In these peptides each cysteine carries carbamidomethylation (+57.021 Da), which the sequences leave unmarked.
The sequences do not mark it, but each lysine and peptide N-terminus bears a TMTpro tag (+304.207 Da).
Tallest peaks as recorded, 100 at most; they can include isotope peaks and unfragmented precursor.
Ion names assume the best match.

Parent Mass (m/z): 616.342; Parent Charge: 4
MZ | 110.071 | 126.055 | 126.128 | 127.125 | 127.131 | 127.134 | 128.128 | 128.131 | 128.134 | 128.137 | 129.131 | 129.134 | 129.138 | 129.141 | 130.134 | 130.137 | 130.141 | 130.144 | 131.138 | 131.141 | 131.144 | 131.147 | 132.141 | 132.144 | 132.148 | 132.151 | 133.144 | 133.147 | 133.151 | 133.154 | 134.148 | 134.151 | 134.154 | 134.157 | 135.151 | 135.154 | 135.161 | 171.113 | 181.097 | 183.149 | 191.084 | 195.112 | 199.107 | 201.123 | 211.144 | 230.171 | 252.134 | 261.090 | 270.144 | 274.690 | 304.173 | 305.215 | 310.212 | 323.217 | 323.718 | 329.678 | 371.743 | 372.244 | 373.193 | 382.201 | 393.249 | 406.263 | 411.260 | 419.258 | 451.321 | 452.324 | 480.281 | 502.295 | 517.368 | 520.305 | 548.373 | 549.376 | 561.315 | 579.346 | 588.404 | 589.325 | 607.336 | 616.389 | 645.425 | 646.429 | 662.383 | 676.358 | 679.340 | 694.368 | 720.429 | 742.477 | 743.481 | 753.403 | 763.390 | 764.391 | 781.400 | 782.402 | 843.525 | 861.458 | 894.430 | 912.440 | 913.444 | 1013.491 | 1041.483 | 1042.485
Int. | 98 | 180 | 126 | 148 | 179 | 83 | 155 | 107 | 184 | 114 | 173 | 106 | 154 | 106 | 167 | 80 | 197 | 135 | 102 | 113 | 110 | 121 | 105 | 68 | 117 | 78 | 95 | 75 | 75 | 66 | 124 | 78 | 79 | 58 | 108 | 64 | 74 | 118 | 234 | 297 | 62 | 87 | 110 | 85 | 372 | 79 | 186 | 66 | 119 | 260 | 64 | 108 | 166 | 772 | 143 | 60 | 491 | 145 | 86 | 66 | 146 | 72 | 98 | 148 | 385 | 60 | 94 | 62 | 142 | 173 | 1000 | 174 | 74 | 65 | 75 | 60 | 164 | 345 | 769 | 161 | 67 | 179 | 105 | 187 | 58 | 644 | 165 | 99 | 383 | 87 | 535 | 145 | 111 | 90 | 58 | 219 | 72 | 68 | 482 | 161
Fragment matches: 451.32 y1 +K, 548.37 y2 +P, 274.69 y2²⁺, 645.43 y3 +P, 323.22 y3²⁺, 742.48 y4 +P, 371.74 y4²⁺, 843.53 y5 +T, 419.26 b1 +N, 520.31 b2 +T, 607.34 b3 +S, 694.37 b4 +S, 781.40 b5 +S, 912.44 b6 +M, 1041.48 b7 +E, 502.30 b2-H2O, 589.33 b3-H2O, 676.36 b4-H2O, 763.39 b5-H2O, 894.43 b6-H2O, 579.35 a3, 753.40 a5, 1013.49 a7, 171.11 int. PT-CO, 181.10 int. PT-H2O, 183.15 int. PL-CO, 195.11 int. PP, 199.11 int. PT, 201.12 int. VT, 211.14 int. PL, 252.13 int. PTA-H2O, 261.09 int. ME, 270.14 int. PTA, 310.21 int. PLV, 411.26 int. PLVT, 480.28 int. PTAPL, 305.22 intact tag, 126.13 tag reporter, 127.13 tag reporter, 127.13 tag reporter, 127.13 tag reporter, 128.13 tag reporter, 128.13 tag reporter, 128.13 tag reporter, 128.14 tag reporter, 129.13 tag reporter, 129.13 tag reporter, 129.14 tag reporter, 129.14 tag reporter, 130.13 tag reporter, 130.14 tag reporter, 130.14 tag reporter, 130.14 tag reporter, 131.14 tag reporter, 131.14 tag reporter, 131.14 tag reporter, 131.15 tag reporter, 132.14 tag reporter, 132.14 tag reporter, 132.15 tag reporter, 132.15 tag reporter, 133.14 tag reporter, 133.15 tag reporter, 133.15 tag reporter, 133.15 tag reporter, 134.15 tag reporter, 134.15 tag reporter, 134.15 tag reporter, 134.16 tag reporter, 135.15 tag reporter, 135.15 tag reporter, 135.16 tag reporter, 323.72 y3²⁺+i, 372.24 y4²⁺+i, 452.32 y1+i, 549.38 y2+i, 646.43 y3+i, 743.48 y4+i, 764.39 b5-H2O+i, 782.40 b5+i, 913.44 b6+i, 1042.49 b7+i
First choice: NTSSSMEPTAPLVTPPPK
Certainty: 99%
Also possible: none in contention
Modified residues: only the fixed ones
Chemical formula: C96[13C]14H182N22[15N]4O34S
Theoretical neutral mass: 2461.3384 Da
Intensity explained: 89%
Protein: Tudor and KH domain-containing protein (TDRKH, Q9Y2W6)
Organism: Homo sapiens
Precursor neutral mass: 2461.339 Da
Stretches of unproven order: P8-V13

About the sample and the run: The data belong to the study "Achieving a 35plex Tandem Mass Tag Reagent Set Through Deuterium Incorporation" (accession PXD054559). organism=Homo sapiens. Sample conditions: material: cells. The digesting enzyme was trypsin. Peptide fragmentation: HCD.